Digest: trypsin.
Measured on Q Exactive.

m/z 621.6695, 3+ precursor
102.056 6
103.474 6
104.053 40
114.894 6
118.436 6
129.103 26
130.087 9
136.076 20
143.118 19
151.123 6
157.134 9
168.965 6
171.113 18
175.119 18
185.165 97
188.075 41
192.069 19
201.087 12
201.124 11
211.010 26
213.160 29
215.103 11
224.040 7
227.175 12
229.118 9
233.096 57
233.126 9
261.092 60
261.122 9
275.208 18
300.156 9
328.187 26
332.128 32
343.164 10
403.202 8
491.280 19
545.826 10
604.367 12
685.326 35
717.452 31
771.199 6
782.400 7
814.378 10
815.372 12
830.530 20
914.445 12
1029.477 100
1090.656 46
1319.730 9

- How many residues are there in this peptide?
  16 residues.

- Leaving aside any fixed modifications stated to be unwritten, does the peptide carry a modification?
  Modifications to report: none.

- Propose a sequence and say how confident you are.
  1. MEAVLDNPYILITDKK, probability 0.99

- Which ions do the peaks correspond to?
  immonium E 102.056
immonium M 104.053
y1-H2O 129.103
y1-NH3 130.087
immonium Y 136.076
a2 233.096
b2 261.092
y2 275.208
internal EAV 300.156
internal VLD 328.187
b3 332.128
internal LDN 343.164
y4 491.280
y9++ 545.826
y5 604.367
y6 717.452
y7 830.530
y9 1090.656
y11 1319.730

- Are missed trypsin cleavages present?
  Missed cleavages: 1; C-terminal to K15.

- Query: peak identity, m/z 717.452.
  At m/z 717.452: y6, corresponding to the last 6 residues (LITDKK), charge 1+.